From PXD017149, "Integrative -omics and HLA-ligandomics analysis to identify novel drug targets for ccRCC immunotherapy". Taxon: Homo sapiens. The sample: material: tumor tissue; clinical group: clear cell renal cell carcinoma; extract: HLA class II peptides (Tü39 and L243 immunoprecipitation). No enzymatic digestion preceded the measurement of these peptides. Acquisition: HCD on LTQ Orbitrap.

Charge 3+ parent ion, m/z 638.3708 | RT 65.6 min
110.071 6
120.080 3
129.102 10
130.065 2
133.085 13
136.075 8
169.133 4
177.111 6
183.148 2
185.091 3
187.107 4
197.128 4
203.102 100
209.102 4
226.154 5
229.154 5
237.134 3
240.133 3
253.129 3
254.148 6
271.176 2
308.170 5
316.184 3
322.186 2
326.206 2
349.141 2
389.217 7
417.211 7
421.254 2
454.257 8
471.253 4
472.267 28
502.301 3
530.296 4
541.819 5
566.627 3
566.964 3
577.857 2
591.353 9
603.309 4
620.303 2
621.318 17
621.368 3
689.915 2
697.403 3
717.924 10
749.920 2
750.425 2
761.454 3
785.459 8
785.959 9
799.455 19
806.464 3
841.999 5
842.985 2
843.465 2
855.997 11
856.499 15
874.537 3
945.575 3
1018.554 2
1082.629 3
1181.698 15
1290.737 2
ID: KEKVYIIAHVPVGYLPS
Estimated probability: 0.99
Formula: C92H145N21O23
Calculated mass: 1912.0822 Da
Share of listed intensity explained: 58%
Bonds covered: 8 of 16
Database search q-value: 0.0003
Precursor neutral mass: 1912.091 Da
Residues the ladder does not order: K1-I6, P11-G13, P16-S17
Peaks accounted for: 110.071 immonium H, 136.075 immonium Y, 169.133 int(VP-CO), 185.091 y2-H2O+, 197.128 int(VP), 203.102 y2+, 209.102 int(AH), 237.134 int(HV), 240.133 b2-H2O+, 254.148 int(PVG), 308.170 int(AHV), 316.184 y3+, 322.186 int(IAH), 417.211 int(PVGY), 421.254 int(IAHV), 530.296 int(PVGYL), 541.819 b9++, 591.353 b10++, 717.924 b13++, 761.454 b6+, 799.455 b14++, 855.997 b15++, 856.499 b15++ isotope, 874.537 b7+, 945.575 b8+, 1082.629 b9+, 1181.698 b10+